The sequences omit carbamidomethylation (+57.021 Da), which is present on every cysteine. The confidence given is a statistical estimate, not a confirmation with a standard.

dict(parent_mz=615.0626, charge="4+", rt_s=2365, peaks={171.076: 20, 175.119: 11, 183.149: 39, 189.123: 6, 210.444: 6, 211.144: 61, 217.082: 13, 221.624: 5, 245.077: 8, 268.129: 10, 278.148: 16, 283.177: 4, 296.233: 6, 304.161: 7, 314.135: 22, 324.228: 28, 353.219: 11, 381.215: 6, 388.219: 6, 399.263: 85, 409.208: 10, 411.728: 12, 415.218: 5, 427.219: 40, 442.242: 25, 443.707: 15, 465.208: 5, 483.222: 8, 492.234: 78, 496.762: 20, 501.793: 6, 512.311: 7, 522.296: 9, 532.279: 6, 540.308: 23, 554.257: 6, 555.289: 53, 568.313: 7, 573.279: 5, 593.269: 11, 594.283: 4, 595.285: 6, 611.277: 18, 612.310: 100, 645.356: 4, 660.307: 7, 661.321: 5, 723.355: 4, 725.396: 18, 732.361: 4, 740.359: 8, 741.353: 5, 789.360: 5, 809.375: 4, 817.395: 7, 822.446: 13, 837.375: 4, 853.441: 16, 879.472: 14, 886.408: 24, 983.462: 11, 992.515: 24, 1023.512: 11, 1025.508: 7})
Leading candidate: GARGPTGKPGPKGTSGGDGPP[+15.9949]GPPGER 0.30 or GARGPTGKPGP[+15.9949]KGTSGGDGPPGPPGER 0.05 or something unlisted 0.65
The doubt is over which residue is modified.
What each peak is (best match): 175.119 is y1, 304.161 is y2, 555.289 is y5, 278.148 is y5^2, 612.310 is y6, 741.353 is y16^2, 725.396 is b8, 822.446 is b9, 411.728 is b9^2, 879.472 is b10, 595.285 is y6-NH3, 809.375 is y18-H2O^2, 268.129 is int GPP[+15.9949], 283.177 is int GKP

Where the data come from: Biological source: Homo sapiens. Experimental condition: material: aortic valve leaflet; extract: 4 M guanidine hydrochloride extract (core matrisome), deglycosylated. Cleaved with trypsin. The measurements used Q Exactive HF as the mass spectrometer and HCD for fragmentation.